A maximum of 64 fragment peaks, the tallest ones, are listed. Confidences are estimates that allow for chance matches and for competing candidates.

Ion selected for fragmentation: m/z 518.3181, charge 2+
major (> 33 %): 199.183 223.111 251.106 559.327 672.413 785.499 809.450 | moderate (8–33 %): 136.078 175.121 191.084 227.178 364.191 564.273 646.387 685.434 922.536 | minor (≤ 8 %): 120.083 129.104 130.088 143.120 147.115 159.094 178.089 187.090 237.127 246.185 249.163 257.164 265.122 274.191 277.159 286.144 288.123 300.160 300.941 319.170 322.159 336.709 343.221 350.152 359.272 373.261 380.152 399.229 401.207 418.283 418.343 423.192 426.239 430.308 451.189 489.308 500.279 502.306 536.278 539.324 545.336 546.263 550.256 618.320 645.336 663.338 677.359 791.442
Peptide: LLYTDALVK
Match probability: 0.90
Could also be: none in contention
PTMs: none; Elemental formula: C49H82N10O14; Explained intensity: 34%; Protein match: Cysteine desulfurase family protein (RAK27_16265, A0AAW9JX89); Position in protein: 252-260; Taxon: Carnobacterium maltaromaticum; Residues whose order the peaks leave open: none
Labelled peaks: 147.115 is y1 +K, 246.185 is y2 +V, 359.272 is y3 +L, 430.308 is y4 +A, 545.336 is y5 +D, 646.387 is y6 +T, 809.450 is y7 +Y, 922.536 is y8 +L, 227.178 is b2 +LL, 677.359 is b6, 129.104 is y1-H2O, 130.088 is y1-NH3, 791.442 is y7-H2O, 199.183 is a2, 288.123 is TDA internal, 300.160 is DAL internal, 380.152 is YTD internal, 399.229 is DALV internal, 401.207 is TDAL internal, 451.189 is YTDA internal, 136.078 is imm. Y

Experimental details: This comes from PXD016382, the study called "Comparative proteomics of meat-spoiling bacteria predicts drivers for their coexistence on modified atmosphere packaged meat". Recorded for this sample: material: bacterial cells; medium: meat simulation medium; time: exponential growth phase. Protease used: trypsin. The mass spectrometer used was Q Exactive HF-X, with HCD as the fragmentation method.